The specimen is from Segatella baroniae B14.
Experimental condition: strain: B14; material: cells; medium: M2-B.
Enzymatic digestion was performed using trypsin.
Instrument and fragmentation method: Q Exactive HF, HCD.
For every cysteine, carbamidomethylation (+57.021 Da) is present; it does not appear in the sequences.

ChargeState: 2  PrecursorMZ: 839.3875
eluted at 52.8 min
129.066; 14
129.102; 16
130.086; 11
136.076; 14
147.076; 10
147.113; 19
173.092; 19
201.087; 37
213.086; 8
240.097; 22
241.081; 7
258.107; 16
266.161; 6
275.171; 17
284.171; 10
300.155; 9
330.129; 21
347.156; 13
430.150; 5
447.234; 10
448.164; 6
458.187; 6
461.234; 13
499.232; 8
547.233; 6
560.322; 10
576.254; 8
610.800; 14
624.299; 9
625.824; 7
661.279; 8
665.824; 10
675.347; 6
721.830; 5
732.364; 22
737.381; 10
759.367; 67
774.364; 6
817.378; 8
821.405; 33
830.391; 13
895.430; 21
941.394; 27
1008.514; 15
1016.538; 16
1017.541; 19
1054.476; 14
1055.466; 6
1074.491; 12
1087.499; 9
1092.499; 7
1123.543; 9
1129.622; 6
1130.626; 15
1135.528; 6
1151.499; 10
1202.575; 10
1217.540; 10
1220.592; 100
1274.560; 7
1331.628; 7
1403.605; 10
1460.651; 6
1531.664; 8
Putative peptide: AEEQPDLYGDIYHK - confident
Mods: none
Molecular formula: C75H108N18O26
Monoisotopic mass: 1676.7682 Da
Share of listed intensity explained: 52%
Backbone bonds with an ion: 12 of 13
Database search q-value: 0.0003
From protein: Putative Myo-inositol-1-phosphate synthase (PBR_0468, D8DUI8)
Taxon: Segatella baroniae
Observed mass: 1676.760 Da
Fragment assignments: {"y(1)": 147.113, "y(2)": 284.171, "y(3)": 447.234, "y(4)": 560.322, "y(5)": 675.347, "y(6)": 732.364, "y(7)": 895.430, "y(8)": 1008.514, "y(9)": 1123.543, "y(10)": 1220.592, "y(10)(2+)": 610.800, "b(2)": 201.087, "b(3)": 330.129, "b(4)": 458.187, "b(13)": 1531.664, "y(1)-H2O": 129.102, "y(1)-NH3": 130.086, "y(2)-H2O": 266.161, "y(10)-H2O": 1202.575, "y(11)-NH3": 1331.628, "y(11)-H2O(2+)": 665.824, "a(2)": 173.092, "parent-H2O(2+)": 830.391, "PD internal": 213.086, "EQ-H2O internal": 240.097, "EQ internal": 258.107, "PDLYGD internal": 661.279, "Imm-Y": 136.076}